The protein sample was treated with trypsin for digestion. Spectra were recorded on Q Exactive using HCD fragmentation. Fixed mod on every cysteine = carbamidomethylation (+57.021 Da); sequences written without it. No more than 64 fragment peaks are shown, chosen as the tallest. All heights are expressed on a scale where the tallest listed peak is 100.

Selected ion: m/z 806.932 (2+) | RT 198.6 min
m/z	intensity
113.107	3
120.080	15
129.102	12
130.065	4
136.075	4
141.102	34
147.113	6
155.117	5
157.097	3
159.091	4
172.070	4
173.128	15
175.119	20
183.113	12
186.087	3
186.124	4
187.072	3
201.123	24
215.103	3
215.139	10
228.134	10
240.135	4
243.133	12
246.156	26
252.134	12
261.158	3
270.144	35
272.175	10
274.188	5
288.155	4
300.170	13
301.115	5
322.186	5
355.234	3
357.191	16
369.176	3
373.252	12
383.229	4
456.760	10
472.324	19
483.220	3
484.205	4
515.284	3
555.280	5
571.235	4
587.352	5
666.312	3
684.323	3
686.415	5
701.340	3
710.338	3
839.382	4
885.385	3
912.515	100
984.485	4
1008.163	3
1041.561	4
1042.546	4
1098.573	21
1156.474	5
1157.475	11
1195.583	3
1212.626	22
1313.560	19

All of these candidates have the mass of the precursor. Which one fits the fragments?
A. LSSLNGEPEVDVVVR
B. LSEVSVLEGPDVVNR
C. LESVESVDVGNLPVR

Answer A: LSSLNGEPEVDVVVR. Matched b and y ions by option: 15 for A, 2 for B and 3 for C.

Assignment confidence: confident
Fragment matches: 172.070 int. NG, 173.128 a2, 175.119 y1, 183.113 b2-H2O, 187.072 int. GE, 201.123 b2, 215.103 int. VD, 228.134 int. LN, 270.144 b3-H2O, 274.188 y2, 288.155 b3, 301.115 int. NGE, 373.252 y3, 383.229 b4-H2O, 456.760 y8++, 472.324 y4, 515.284 b5, 555.280 b6-NH3, 587.352 y5, 684.323 b7-NH3, 686.415 y6, 701.340 b7, 912.515 y8, 1041.561 y9, 1098.573 y10, 1195.583 y11-NH3, 1212.626 y11